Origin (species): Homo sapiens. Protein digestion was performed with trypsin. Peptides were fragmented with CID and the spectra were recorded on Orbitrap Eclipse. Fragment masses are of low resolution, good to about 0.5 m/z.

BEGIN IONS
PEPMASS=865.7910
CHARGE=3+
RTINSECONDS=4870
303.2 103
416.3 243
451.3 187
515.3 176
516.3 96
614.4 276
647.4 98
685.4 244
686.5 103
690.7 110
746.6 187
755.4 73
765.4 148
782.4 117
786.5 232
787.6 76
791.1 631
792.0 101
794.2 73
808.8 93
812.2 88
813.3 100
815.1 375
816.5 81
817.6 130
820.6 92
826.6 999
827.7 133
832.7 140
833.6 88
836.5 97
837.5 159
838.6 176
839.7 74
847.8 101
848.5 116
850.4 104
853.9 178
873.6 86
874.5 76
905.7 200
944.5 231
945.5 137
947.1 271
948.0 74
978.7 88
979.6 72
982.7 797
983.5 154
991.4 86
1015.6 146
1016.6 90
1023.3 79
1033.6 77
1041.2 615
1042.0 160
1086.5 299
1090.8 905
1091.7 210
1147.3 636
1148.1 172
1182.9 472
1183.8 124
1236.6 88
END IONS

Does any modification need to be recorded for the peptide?
Yes, this peptide carries a TMTpro tag on the N-terminus.

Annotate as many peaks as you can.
{"y3 +AGR": 303.2, "y4 +I": 416.3, "y5 +V": 515.3, "y6 +V": 614.4, "y7 +A": 685.4, "y8 +T": 786.5, "y9 +S": 873.6, "y10 +A": 944.5, "y11 +A": 1015.6, "y12 +A": 1086.5, "b4": 765.4, "b8": 1236.6, "b11²⁺ +GSE": 755.4, "b12²⁺ +A": 791.1, "b13²⁺ +A": 826.6, "b15²⁺ +AS": 905.7, "b18²⁺ +TAV": 1041.2, "b19²⁺ +V": 1090.8, "b20²⁺ +I": 1147.3, "b21²⁺ +A": 1182.9, "b11-H2O²⁺": 746.6, "b13-H2O²⁺": 817.6, "b16-H2O²⁺": 947.1, "b17-H2O²⁺": 982.7, "a5": 836.5, "y7 13C": 686.5, "y8 13C": 787.6, "y10 13C": 945.5, "y11 13C": 1016.6}

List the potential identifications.
[TMTpro]-AFLEVNEEGSEAAASTAVVIAGR
Estimated probability: 99%

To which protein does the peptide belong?
Antithrombin-III (SERPINC1, P01008), residues 403 to 425.